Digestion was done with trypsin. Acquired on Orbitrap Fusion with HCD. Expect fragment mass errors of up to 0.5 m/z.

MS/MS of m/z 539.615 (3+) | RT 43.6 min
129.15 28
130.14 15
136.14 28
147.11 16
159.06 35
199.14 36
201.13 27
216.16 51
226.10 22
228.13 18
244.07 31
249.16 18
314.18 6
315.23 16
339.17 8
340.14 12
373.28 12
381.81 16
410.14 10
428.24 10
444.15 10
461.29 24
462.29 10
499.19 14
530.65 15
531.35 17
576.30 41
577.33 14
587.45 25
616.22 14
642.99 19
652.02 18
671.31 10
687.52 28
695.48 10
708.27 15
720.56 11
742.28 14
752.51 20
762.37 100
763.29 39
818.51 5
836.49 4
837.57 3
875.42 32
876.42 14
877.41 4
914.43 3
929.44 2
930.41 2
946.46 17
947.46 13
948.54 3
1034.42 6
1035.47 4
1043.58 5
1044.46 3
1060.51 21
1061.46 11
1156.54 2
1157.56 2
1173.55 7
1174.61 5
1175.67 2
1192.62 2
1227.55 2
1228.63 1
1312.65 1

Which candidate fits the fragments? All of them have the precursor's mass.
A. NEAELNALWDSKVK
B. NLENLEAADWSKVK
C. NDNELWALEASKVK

A, that is, NEAELNALWDSKVK. Matched b and y ion counts: 19 for A, 7 for B and 3 for C.

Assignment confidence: 0.99
Explained peaks: 129.15 y1-H2O, 147.11 y1, 159.06 imm(W), 216.16 a2, 226.10 b2-H2O, 228.13 y2-H2O, 244.07 b2, 315.23 b3, 381.81 y6 2+, 428.24 b8 2+, 444.15 b4, 461.29 y4, 462.29 y4 13C, 530.65 y9 2+, 576.30 y5, 577.33 y5 13C, 587.45 y10 2+, 642.99 y11-H2O 2+, 652.02 y11 2+, 671.31 b6, 687.52 y12 2+, 742.28 b7, 762.37 y6, 763.29 y6 13C, 875.42 y7, 876.42 y7 13C, 946.46 y8, 947.46 y8 13C, 1043.58 y9-NH3, 1044.46 y9-NH3 13C, 1060.51 y9, 1061.46 y9 13C, 1156.54 b10, 1157.56 b10 13C, 1173.55 y10, 1174.61 y10 13C